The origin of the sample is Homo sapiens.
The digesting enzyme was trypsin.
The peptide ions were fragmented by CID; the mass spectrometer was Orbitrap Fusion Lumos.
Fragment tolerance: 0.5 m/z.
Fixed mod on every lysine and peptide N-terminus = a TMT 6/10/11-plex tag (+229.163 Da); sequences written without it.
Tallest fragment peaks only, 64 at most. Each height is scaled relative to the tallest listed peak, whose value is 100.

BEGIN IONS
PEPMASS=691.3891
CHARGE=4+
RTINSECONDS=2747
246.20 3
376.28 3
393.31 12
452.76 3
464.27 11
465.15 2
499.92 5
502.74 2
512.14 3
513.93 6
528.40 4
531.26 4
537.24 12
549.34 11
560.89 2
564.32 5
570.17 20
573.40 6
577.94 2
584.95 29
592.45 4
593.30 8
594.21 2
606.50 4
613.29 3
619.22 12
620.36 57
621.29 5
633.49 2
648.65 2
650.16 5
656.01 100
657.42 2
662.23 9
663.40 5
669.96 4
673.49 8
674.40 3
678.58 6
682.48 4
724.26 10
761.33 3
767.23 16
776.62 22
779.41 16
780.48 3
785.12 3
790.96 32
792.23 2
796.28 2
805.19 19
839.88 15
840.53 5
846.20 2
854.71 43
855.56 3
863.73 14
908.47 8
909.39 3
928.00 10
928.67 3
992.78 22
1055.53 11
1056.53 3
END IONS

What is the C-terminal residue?
R, arginine.

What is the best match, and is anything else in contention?
AKQIVWNGPVGVFEWEAFAR, 99%

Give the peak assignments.
246.20,y2 +AR
393.31,y3 +F
464.27,y4 +A
593.30,y5 +E
779.41,y6 +W
908.47,y7 +E
1055.53,y8 +F
606.50,y10 2+ +GV
656.01,y11 2+ +V
776.62,b10 2+
805.19,b11 2+ +G
854.71,b12 2+ +V
928.00,b13 2+ +F
992.78,b14 2+ +E
465.15,y4 isotope
594.21,y5 isotope
780.48,y6 isotope
909.39,y7 isotope
1056.53,y8 isotope

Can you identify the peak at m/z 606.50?
The ion at m/z 606.50 is y10 2+, corresponding to the last 10 residues (GVFEWEAFAR), charge 2+.

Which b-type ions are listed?
b10, b11, b12, b13 and b14.

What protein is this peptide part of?
Phosphoglycerate kinase 1 (PGK1, P00558), residues 331 to 350.

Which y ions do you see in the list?
y2, y3, y4, y5, y6, y7, y8, y10 and y11.